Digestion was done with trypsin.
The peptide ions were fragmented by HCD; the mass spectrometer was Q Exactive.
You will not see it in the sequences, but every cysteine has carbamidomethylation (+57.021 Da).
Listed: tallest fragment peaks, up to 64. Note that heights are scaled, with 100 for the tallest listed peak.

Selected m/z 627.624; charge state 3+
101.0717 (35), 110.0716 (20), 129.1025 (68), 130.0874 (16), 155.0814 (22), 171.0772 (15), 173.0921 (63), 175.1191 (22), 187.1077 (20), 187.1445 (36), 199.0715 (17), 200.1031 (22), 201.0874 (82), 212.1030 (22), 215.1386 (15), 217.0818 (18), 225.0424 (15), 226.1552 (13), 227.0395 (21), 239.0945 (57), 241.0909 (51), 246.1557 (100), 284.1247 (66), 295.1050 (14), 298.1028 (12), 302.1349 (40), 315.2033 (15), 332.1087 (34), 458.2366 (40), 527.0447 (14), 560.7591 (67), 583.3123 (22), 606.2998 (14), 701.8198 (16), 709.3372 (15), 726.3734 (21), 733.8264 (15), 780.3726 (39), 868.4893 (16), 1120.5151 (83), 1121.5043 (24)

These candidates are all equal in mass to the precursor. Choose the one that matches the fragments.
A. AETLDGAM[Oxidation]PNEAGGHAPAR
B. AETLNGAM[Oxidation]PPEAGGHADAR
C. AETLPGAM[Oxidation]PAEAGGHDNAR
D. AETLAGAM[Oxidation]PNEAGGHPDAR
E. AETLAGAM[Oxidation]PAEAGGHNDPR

Candidate D.

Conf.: 99%
Interpreted peaks:
imm. H	110.0716
a(2)	173.0921
y(1)	175.1191
TL-28 internal	187.1445
AGA internal	200.1031
b(2)	201.0874
PN internal	212.1030
TL internal	215.1386
y(2)	246.1557
b(3)-18	284.1247
b(3)	302.1349
y(4)	458.2366
y(11)^2+	560.7591
y(7)	709.3372
y(15)^2+	733.8264
y(8)	780.3726
y(11)	1120.5151